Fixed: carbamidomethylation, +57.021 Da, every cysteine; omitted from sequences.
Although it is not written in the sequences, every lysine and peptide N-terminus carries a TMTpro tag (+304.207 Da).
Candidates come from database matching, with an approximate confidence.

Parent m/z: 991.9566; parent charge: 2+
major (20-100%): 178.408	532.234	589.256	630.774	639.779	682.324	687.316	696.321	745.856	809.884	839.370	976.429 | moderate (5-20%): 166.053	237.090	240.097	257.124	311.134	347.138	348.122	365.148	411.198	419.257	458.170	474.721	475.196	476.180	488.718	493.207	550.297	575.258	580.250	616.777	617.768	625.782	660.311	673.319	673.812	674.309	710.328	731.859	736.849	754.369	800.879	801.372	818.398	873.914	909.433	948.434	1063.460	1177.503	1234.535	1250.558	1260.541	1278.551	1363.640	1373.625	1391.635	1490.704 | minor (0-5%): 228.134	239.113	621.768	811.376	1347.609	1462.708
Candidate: NMCEHSNTLVQQAM[Oxidation]
ID confidence: 0.99
Lower-ranked matches: n/a
Molecular formula: C73[13C]7H132N22[15N]2O28S3
Monoisotopic mass: 1981.8981 Da
Mass error: +0.3 ppm
Matched intensity: 71%
Protein: Serine/threonine-protein kinase mTOR (MTOR, P42345)
Species: Homo sapiens
Measured neutral mass: 1981.899 Da
Peptide ends: one end was not made by the enzyme
Assignments: y1 at 166.053, y2 at 237.090, y3 at 365.148, y4 at 493.207, b1 at 419.257, b2 at 550.297, b3 at 710.328, b4 at 839.370, b5 at 976.429, b6 at 1063.460, b7 at 1177.503, b7++ at 589.256, b8 at 1278.551, b8++ at 639.779, b9 at 1391.635, b9++ at 696.321, b10 at 1490.704, b10++ at 745.856, b11++ at 809.884, b12++ at 873.914, b13++ at 909.433, y3-H2O at 347.138, y3-NH3 at 348.122, y4-H2O at 475.196, y4-NH3 at 476.180, b7-H2O++ at 580.250, b8-H2O at 1260.541, b8-H2O++ at 630.774, b9-H2O at 1373.625, b9-H2O++ at 687.316, b10-H2O++ at 736.849, b11-H2O++ at 800.879, b11-NH3++ at 801.372, a4 at 811.376, a5 at 948.434, a8 at 1250.558, a9 at 1363.640, a10 at 1462.708, internal VQ at 228.134, internal QQ at 257.124

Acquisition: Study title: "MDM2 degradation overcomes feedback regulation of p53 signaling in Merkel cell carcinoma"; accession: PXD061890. Sample organism: Homo sapiens. Cleaved with trypsin. Instrument and fragmentation method: Orbitrap Fusion Lumos, HCD.